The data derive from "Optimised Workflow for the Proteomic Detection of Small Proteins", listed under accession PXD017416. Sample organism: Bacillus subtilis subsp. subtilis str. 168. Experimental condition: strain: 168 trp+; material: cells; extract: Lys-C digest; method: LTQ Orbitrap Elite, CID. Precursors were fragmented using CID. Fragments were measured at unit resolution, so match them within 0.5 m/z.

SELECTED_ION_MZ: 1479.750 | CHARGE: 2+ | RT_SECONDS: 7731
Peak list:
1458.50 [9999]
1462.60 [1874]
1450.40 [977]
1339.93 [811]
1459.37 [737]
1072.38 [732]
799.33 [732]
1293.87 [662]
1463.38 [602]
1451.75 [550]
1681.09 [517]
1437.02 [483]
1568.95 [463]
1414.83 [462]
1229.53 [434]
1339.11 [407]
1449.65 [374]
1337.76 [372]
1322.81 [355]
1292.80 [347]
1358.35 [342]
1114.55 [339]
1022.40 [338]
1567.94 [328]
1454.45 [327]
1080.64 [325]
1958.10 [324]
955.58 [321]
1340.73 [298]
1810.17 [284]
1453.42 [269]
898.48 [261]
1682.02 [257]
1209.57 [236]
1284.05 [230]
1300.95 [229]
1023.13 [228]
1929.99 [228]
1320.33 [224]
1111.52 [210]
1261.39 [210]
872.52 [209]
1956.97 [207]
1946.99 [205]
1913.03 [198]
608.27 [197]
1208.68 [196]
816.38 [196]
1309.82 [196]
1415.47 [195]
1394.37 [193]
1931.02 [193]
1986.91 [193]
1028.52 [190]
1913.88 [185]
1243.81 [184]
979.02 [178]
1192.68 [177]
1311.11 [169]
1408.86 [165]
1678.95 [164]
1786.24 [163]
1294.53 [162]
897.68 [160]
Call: (carb)-SLEEGQEVSFEIVEGNRGPQASNVVKL
P(correct): 0.80
Fragment ions: 1462.60 = a13; 1339.93 = y13; 1072.38 = y20^2; 799.33 = b7-NH3; 1293.87 = y24^2; 1451.75 = y14-NH3; 1681.09 = y16; 1229.53 = y23^2; 1322.81 = y13-NH3; 1358.35 = y25^2; 1567.94 = y15; 955.58 = y9; 1810.17 = y17; 898.48 = b8-NH3; 1682.02 = y16+i; 1929.99 = b17-NH3; 1956.97 = y18; 1946.99 = b17; 1931.02 = b17-NH3+i